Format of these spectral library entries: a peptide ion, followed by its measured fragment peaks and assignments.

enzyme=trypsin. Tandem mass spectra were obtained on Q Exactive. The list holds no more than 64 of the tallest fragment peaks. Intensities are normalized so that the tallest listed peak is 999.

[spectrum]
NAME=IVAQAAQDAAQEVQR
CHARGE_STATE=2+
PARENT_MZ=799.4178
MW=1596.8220
m/z	rel. int.	Ion
171.11	47	VA internal
175.12	201	y1
183.08	159
185.16	621	a2
200.10	579	AQ internal
213.16	708	b2
226.12	57
227.17	35
258.11	43	QE internal
271.14	454	AQA internal
284.20	294	b3
299.17	139	VAQ internal
301.22	72
303.18	210	y2
313.18	63
325.19	48
334.78	38
342.18	63	AQAA internal
355.23	47
370.21	168	VAQA internal
384.22	43
402.24	214	y3
412.25	75	b4
483.29	174	b5
531.29	240	y4
648.81	60	y12-H2O++
649.32	80	y12-NH3++
659.35	357	y5
730.38	500	y6
801.42	716	y7
916.45	739	y8
1027.48	196	y9-NH3
1044.51	749	y9
1115.54	999	y10
1186.58	921	y11
1297.62	71	y12-NH3
1314.65	169	y12
1385.68	397	y13
Confidence in the match: 99%

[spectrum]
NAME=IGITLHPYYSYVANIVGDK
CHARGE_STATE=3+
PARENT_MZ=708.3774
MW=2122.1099
m/z	rel. int.	Ion
147.11	184	y1
171.11	265	b2
186.09	234	AN internal
200.14	107	NI-CO internal
223.11	124	YS-CO internal
228.13	111	NI internal
233.13	165	PY-CO internal
235.12	92	HP internal
235.14	59
251.10	45	YS internal
251.15	138	LH internal
254.15	134	GIT-H2O internal
261.09	186
261.12	152	PY internal
262.14	132	y2
267.12	97
272.16	138	GIT internal
285.16	53	VAN internal
295.11	136
299.17	170	ANI internal
319.16	679	y3
352.20	292	TLH internal
367.23	138	b4-H2O
380.17	48
398.24	117	VANI internal
408.16	100
418.23	584	y4
424.19	105	PYY internal
494.31	294
522.30	385
531.31	191	y5
545.97	106
607.39	102	a6
608.03	48
635.39	354	b6
645.36	493	y6
691.41	54
716.39	999	y7
804.39	110	y14-H2O++
813.91	55
815.46	476	y8
844.39	58
895.50	95	b8
896.51	333
909.50	100
945.49	87
978.53	156	y9
1005.53	141	y18++
1006.03	211	y18++ 13C
1014.50	49
1032.52	115
1058.57	132	b9
1065.56	209	y10
1127.59	288	b10-H2O
1145.60	186	b10
1196.57	58
1228.62	148	y11
1290.64	161	b11-H2O
1295.65	59
1308.66	141	b11
1309.67	173	b11 13C
1310.64	47
1392.69	100
1488.73	610	y13
Confidence in the match: 90%
Lower-ranked matches: IGTILHPYYSYVANIVGDK (confidence 5%)

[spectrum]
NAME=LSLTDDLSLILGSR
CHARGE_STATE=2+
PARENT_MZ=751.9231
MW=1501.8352
m/z	rel. int.	Ion
110.07	225
120.08	917
129.10	236
136.08	100
147.11	85
156.08	462
173.13	179	a2
175.12	264	y1
183.11	56	b2-H2O
183.15	158
187.11	74
187.14	97
197.13	82
200.10	59
201.12	328	b2
211.14	67
213.16	62
214.12	84
215.14	181
221.13	153
231.11	76
235.12	395
243.11	100
249.12	77
253.10	56
253.13	999
265.12	81
266.13	208
271.11	278
284.16	64
296.20	225	b3-H2O
299.11	268
319.17	353	y3
329.10	91
332.11	80	TDD internal
333.09	178
344.20	75
357.09	87
363.17	187
364.16	206
381.19	152
397.24	56	b4-H2O
398.17	67
418.21	66
432.26	226	y4
514.21	86
545.34	207	y5
594.29	200
606.20	79
627.30	65	b6-H2O
658.43	87	y6
663.22	241
693.36	413
745.46	485	y7
840.42	179
858.54	244	y8
897.46	173
898.44	96
953.50	97
973.56	296	y9
1088.61	450	y10
1089.59	190
1189.64	533	y11
1389.73	73
Confidence in the match: 99%

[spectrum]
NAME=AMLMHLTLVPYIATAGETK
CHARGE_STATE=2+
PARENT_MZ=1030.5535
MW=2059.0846
m/z	rel. int.	Ion
147.11	260	y1
157.13	187
159.09	194
175.12	542
185.13	401
185.16	191
203.08	233	b2
211.14	185
213.16	304
228.13	108
242.15	186
248.16	321	y2
251.15	251
261.12	166
268.17	196
277.15	173
300.15	198
316.17	252	b3
351.17	355
352.16	197
369.18	589
374.21	177	PYI internal
382.19	213	LMH internal
434.22	264	y4
468.25	351	y9-H2O++
501.20	232
505.27	143	y5
556.27	398	a5
584.27	502	b5
585.26	165
606.30	262	y6
659.36	104
669.35	227	a6
677.34	174	y7
697.35	517	b6
722.90	181
723.40	203
780.39	179	b7-H2O
793.45	105
798.40	262	b7
869.50	598
880.47	180
893.47	181	b8-H2O
911.48	217	b8
987.56	104
1010.55	438	b9
1013.47	342
1039.58	190
1050.55	999	y10
1136.65	479
1149.61	288	y11
1190.64	161
1251.63	232
1262.69	159	y12
1263.67	255
1363.76	451	y13
1444.78	229
1445.80	347
1476.82	275	y14
1536.83	696
1537.86	576
1538.84	239
1553.83	342
1620.82	163
Confidence in the match: 99%

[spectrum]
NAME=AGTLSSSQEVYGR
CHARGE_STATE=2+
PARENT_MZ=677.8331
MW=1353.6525
m/z	rel. int.	Ion
101.07	63	a2
102.06	52	imm(E)
104.05	222
110.07	79
113.07	60
115.09	41
120.08	261
129.07	47	b2
129.10	180
130.09	49
136.08	112	imm(Y)
141.07	30	GT-H2O internal
147.11	89
158.09	52	y1-NH3
159.08	99	GT internal
169.13	143
173.13	127	LS-CO internal
175.12	200	y1
183.11	43	LS-H2O internal
184.11	179
185.09	74
187.07	54
187.14	219	TL-CO internal
197.13	74	TL-H2O internal
201.12	135	LS internal
202.12	64	a3
205.10	129
212.10	468	b3-H2O
215.14	67	TL internal
216.10	62	SQ internal
219.08	65
226.15	66
230.11	569	b3
232.14	352	y2
254.15	50	GTL-H2O internal
272.13	33
272.16	68	GTL internal
276.10	43
281.12	50
297.19	391
299.14	98
315.20	72
325.19	127	b4-H2O
395.20	272	y3
412.22	63	b5-H2O
463.25	63
466.23	84
494.27	152	y4
592.29	45
605.30	43	y5-H2O
623.31	177	y5
736.41	108
751.37	131	y6
838.40	338	y7
865.38	38
908.42	46
925.44	562	y8
931.45	171
976.45	57
994.46	78	y9-H2O
995.45	78
1012.47	999	y9
1018.47	62
1125.56	99	y10
Confidence in the match: 99%